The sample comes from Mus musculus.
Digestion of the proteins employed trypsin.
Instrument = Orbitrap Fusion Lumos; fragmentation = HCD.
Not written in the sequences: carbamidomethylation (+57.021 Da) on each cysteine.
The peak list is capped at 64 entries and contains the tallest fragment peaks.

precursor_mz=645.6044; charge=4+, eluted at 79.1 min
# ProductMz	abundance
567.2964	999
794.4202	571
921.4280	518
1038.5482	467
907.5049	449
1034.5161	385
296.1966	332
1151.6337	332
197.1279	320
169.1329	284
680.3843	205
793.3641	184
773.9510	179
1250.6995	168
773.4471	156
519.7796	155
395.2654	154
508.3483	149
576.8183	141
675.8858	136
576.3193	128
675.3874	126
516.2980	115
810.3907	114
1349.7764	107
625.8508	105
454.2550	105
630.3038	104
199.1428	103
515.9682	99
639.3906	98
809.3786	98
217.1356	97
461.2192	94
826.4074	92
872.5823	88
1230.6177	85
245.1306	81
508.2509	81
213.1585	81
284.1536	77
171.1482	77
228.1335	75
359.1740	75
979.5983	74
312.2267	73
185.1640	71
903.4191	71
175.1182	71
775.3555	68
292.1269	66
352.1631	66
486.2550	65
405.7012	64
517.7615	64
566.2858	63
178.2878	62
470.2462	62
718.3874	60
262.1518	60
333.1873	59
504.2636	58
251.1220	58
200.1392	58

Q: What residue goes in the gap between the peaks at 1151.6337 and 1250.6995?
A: The gap comes to 99.0658. The residue that fits is valine (V), residue mass 99.0684.

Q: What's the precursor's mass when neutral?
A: In daltons, 2578.388, from (m/z − 1.00728) × 4.

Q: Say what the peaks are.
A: y1 +R (175.1182), y2 +S (262.1518), y3 +A (333.1873), y4 +H (470.2462), y5 +P (567.2964), y5++ (284.1536), y6 +L (680.3843), y7 +N (794.4202), y8 +L (907.5049), y8++ (454.2550), y9 +M (1038.5482), y9++ (519.7796), y10 +L (1151.6337), y10++ (576.3193), y11 +V (1250.6995), y11++ (625.8508), y12 +V (1349.7764), y12++ (675.3874), y14++ +PV (773.4471), y14+++ (515.9682), b4 (486.2550), b6 +GS (630.3038), b7 +Y (793.3641), b8 +Q (921.4280), b8++ (461.2192), b9 +L (1034.5161), b9++ (517.7615), b10++ +P (566.2858), b11 +V (1230.6177), b7-H2O (775.3555), b8-H2O (903.4191), int(PV-CO) (169.1329), int(VV-CO) (171.1482), int(VL-CO) (185.1640), int(PV) (197.1279), int(VV) (199.1428), int(LN-CO) (200.1392), int(VL) (213.1585), int(LM-CO) (217.1356), int(LN) (228.1335), int(LM) (245.1306), int(YQ) (292.1269), int(PVV) (296.1966), int(VVL) (312.2267), int(MLN) (359.1740), int(PVVV) (395.2654), int(PVVVL) (508.3483), int(PVVVLM) (639.3906), y14+++ isotope (516.2980), y10++ isotope (576.8183), y12++ isotope (675.8858), y14++ isotope (773.9510)

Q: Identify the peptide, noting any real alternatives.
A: LKEDGSYQLPVVVLMLNLPHASR (99%)

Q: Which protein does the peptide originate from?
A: Mitochondrial intermediate peptidase (Mipep, A6H611), residues 455 to 477.